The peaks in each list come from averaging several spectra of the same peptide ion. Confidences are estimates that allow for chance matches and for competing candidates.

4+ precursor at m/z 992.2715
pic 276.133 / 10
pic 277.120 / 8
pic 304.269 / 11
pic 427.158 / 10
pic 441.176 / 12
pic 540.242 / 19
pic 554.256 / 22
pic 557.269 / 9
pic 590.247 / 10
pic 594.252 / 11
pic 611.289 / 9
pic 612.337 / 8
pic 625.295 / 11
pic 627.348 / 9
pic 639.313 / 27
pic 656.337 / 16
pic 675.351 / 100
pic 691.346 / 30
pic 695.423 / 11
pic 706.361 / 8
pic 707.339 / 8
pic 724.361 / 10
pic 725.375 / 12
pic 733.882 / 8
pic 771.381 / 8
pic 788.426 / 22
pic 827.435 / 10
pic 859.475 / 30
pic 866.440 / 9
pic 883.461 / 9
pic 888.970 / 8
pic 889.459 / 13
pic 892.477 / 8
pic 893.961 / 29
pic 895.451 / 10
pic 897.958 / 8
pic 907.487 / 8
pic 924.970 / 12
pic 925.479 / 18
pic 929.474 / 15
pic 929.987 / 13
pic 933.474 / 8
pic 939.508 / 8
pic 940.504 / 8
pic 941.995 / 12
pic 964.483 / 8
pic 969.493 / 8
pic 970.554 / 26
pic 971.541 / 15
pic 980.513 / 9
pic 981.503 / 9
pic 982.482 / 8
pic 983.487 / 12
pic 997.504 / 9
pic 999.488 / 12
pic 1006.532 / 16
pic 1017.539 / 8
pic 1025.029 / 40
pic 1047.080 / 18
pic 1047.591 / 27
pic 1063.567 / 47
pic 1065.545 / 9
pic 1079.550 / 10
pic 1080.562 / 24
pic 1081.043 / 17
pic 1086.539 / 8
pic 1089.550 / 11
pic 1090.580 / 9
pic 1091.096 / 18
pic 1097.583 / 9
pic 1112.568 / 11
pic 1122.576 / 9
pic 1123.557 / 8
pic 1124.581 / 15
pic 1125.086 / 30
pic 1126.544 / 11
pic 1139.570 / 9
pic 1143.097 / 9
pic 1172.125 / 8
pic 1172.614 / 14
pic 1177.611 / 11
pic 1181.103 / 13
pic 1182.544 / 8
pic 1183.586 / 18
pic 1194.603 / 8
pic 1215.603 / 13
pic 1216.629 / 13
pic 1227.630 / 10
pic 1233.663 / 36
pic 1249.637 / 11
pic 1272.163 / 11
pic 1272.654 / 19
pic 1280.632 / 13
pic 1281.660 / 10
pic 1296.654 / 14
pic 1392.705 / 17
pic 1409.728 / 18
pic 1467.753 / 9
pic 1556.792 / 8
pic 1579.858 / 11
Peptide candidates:
* GNSGGALVNLNGELIGINTAILAP[Oxidation]DGGN[Deamidated]IGIGFAIPSNMVK (highly likely, 90%)
Modifications: oxidation on P24 and deamidation on N28
Backbone bonds with an ion: 15 of 40
Protein's organism: Escherichia coli
Order not shown by the fragments: G1-L7, N9-L10, G12-E13, G16-I17, N18-T19, A20-I29, G30-I31, P36-K41
Assigned peaks: 276.133 internal-GFA, 427.158 b6-NH3, 540.242 b7-NH3, 557.269 b7, 639.313 b8-NH3, 656.337 b8, 675.351 y6, 771.381 y7-NH3, 788.426 y7, 859.475 y8, 866.440 b10-NH3, 883.461 b10, 893.961 y18-NH3²⁺, 929.474 y19-NH3²⁺, 929.987 y19-NH3²⁺ M+1, 997.504 b11, 1006.532 y9, 1063.567 y10, 1086.539 y22²⁺, 1183.586 b13, 1216.629 y12-NH3, 1233.663 y12, 1296.654 b14, 1392.705 b15-NH3, 1409.728 b15, 1579.858 b17

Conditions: Species of origin: Escherichia coli. The peptide ions were fragmented by HCD.